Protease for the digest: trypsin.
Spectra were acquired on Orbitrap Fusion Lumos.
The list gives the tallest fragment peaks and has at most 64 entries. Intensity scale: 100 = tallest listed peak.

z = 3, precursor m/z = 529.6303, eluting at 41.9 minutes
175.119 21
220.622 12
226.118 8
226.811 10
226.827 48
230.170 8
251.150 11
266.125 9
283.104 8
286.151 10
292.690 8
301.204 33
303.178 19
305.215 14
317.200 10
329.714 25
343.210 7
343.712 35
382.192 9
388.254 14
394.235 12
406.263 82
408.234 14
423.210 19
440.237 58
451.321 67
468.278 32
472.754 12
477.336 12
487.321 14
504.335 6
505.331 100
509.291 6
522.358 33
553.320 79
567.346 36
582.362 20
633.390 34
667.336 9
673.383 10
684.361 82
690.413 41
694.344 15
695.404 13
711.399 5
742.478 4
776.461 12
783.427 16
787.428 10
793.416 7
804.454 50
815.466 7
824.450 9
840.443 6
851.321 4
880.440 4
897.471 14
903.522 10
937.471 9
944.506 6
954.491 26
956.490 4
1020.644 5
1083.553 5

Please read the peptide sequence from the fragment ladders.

The precursor ion (m/z 529.6303, charge 3+) has a neutral mass of 1585.869 Da.

From the C-terminus, the y series, with water plus one proton (19.018) as its origin:
y1 175.119: +156.101 = R
y2 303.178: +128.059 = Q
y3 440.237: +137.059 = H
y4 553.320: +113.083 = L/I
y5 684.361: +131.041 = M
y6 783.427: +99.066 = V
y7 897.471: +114.044 = N
y8 954.491: +57.020 = G
Between the last y ion and the whole peptide (MH+): 632.39 = an unresolved gap

Stepping through the b ions from the N-terminus, beginning from a proton (1.007):
b1 406.263: +405.256 = T with the terminal +304.21
b2 505.331: +99.068 = V
b3 633.390: +128.059 = Q
b4 690.413: +57.023 = G
b5 804.454: +114.041 = N
b6 903.522: +99.068 = V

Result: (tmtpro)-TVQGNVMLHQR, 1585.868 Da (calculated). The ladders do not distinguish L from I.

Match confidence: 0.99
Matched peaks: y1 175.119; y2 303.178; y3 440.237; y3 2+ 220.622; y4 553.320; y5 684.361; y6 783.427; y7 897.471; y8 954.491; b1 406.263; b2 505.331; b3 633.390; b4 690.413; b5 804.454; b6 903.522; y2-NH3 286.151; y3-NH3 423.210; y5-NH3 667.336; y7-NH3 880.440; y8-NH3 937.471; b2-H2O 487.321; b4-NH3 673.383; b5-NH3 787.428; a2 477.336; a5 776.461; internal LH 251.150; internal HQ 266.125; internal MLH 382.192; whole tag 305.215